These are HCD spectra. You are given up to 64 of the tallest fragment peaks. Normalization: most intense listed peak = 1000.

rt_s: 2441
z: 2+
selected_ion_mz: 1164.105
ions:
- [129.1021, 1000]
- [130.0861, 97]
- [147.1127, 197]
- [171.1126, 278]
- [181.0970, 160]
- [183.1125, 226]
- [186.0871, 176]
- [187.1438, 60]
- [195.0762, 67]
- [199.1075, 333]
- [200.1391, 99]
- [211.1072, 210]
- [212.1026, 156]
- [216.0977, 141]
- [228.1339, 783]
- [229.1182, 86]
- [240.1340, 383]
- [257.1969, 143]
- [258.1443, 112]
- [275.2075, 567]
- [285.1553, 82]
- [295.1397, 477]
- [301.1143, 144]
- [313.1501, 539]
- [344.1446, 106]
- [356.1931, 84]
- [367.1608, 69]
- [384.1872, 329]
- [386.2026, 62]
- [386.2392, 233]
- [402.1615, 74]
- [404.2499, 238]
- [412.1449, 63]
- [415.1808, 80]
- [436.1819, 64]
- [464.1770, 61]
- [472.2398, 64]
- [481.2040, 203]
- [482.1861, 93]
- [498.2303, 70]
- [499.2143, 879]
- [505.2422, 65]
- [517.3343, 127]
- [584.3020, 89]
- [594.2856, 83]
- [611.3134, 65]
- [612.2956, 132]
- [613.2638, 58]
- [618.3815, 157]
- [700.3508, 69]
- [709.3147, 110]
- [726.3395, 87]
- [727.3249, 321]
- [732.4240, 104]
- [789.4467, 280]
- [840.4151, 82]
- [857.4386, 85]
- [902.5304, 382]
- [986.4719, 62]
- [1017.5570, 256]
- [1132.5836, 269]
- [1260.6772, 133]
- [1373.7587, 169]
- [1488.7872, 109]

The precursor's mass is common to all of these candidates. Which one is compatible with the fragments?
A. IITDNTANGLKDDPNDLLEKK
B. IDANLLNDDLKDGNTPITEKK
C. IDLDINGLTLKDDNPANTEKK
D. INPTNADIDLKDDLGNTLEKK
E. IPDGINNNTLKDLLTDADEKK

D, INPTNADIDLKDDLGNTLEKK.

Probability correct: 99%
Fragment assignments: 129.1021 -> y1-H2O | 130.0861 -> y1-NH3 | 147.1127 -> y1 | 200.1391 -> a2 | 211.1072 -> b2-NH3 | 228.1339 -> b2 | 257.1969 -> y2-H2O | 275.2075 -> y2 | 285.1553 -> internal LGN | 295.1397 -> internal NPT-H2O | 301.1143 -> internal NAD | 313.1501 -> internal NPT | 344.1446 -> internal DID | 384.1872 -> internal PTNA | 386.2026 -> internal LGNT | 386.2392 -> y3-H2O | 402.1615 -> internal TNAD | 404.2499 -> y3 | 415.1808 -> internal ADID | 472.2398 -> internal DLKD | 499.2143 -> internal PTNAD | 517.3343 -> y4 | 594.2856 -> b6-NH3 | 611.3134 -> b6 | 612.2956 -> internal PTNADI | 618.3815 -> y5 | 709.3147 -> b7-NH3 | 726.3395 -> b7 | 732.4240 -> y6 | 789.4467 -> y7 | 902.5304 -> y8 | 1017.5570 -> y9 | 1132.5836 -> y10 | 1260.6772 -> y11 | 1373.7587 -> y12 | 1488.7872 -> y13